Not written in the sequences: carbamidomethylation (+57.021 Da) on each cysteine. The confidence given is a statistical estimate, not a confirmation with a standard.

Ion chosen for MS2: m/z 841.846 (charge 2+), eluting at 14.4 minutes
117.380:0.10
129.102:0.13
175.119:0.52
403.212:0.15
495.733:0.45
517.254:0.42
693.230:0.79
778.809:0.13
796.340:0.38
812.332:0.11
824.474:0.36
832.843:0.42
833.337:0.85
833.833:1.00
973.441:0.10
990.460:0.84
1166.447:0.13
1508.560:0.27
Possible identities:
- KCCEDGMRENPMR	90%
Chemical formula: C63H107N23O23S4; Backbone bonds with an ion: 4 of 12; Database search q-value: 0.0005; From protein: Complement C3 (C3, P01024); Location: 692-704; Species: Homo sapiens; Observed mass: 1681.677 Da; Residues whose order the peaks leave open: K1-D5, G6-E9, P11-M12
Peaks accounted for:
| m/z | ion |
|---|---|
| 175.12 | y1+ |
| 403.21 | y3+ |
| 495.73 | y8++ |
| 517.25 | y4+ |
| 693.23 | b5+ |
| 832.84 | parent-H2O++ |
| 833.34 | parent-NH3++ |
| 833.83 | parent-NH3++ iso1 |
| 973.44 | y8-NH3+ |
| 990.46 | y8+ |
| 1166.45 | b9+ |
| 1508.56 | b12+ |

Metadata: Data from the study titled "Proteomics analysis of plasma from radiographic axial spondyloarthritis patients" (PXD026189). Sample: Homo sapiens. Sample conditions: material: depleted plasma; treatment: adalimumab; clinical group: axial spondyloarthritis, responder. Digestion was done with trypsin. Data acquired on Q Exactive HF.